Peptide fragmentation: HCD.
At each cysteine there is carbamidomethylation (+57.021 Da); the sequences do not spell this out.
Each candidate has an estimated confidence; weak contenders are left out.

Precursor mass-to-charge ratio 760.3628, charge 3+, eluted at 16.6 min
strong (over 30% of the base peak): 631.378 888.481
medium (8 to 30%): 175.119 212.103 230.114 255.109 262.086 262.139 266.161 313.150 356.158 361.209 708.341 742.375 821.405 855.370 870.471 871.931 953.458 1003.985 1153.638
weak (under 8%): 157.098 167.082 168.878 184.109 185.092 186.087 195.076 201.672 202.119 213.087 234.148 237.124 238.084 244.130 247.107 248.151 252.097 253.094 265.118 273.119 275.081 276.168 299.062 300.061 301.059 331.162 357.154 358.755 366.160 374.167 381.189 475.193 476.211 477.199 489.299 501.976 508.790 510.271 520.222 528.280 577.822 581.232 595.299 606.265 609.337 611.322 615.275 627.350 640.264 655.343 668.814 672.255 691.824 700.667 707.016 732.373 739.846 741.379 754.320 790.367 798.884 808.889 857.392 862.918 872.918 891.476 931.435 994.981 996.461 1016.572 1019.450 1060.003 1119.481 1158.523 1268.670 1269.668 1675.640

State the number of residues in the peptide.
19 residues long.

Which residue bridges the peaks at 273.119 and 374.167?
Observed 101.048, residue mass 101.048, matched to threonine (T).

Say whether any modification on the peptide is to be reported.
Yes, this peptide has carbamylation on the N-terminus.

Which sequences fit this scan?
[Carbamyl]-TQTYTCNVDHKPSNTKVDK (confident, 99%)

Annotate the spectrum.
244.13: y2-H2O; 255.11: b2-H2O; 262.14: y2; 273.12: b2; 356.16: b3-H2O; 361.21: y3; 374.17: b3; 381.19: internal DHK; 475.19: internal TCNV; 489.30: y4; 508.79: y9²⁺; 528.28: internal PSNTK; 627.35: internal PSNTKV; 821.41: y14²⁺; 862.92: y15-H2O²⁺; 870.47: y8-H2O; 871.93: y15²⁺; 888.48: y8; 953.46: y16²⁺; 994.98: y17-H2O²⁺; 1003.99: y17²⁺; 1016.57: y9; 1153.64: y10; 1268.67: y11; 1269.67: y11 13C